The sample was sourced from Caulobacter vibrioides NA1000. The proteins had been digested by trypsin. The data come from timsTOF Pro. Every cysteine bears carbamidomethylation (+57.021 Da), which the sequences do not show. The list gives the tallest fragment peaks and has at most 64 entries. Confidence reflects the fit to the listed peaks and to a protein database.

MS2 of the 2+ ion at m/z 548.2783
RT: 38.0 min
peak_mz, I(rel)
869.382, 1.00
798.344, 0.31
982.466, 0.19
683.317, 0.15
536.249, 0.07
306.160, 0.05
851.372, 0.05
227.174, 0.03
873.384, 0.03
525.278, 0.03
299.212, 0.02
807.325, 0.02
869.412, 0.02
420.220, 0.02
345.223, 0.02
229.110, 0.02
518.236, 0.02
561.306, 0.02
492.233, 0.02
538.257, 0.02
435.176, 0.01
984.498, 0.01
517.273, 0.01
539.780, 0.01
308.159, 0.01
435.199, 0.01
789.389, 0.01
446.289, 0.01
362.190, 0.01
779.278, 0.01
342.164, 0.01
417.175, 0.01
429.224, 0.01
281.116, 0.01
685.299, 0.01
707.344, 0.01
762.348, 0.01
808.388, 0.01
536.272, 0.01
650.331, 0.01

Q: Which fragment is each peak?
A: 306.160 -> y2 +MR, 435.199 -> y3 +E, 536.249 -> y4 +T, 683.317 -> y5 +F, 342.164 -> y5²⁺, 798.344 -> y6 +D, 869.382 -> y7 +A, 982.466 -> y8 +L, 227.174 -> b2 +LL, 518.236 -> y4-H2O, 851.372 -> y7-H2O

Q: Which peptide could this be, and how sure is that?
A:
- LLADFTEMR [99%]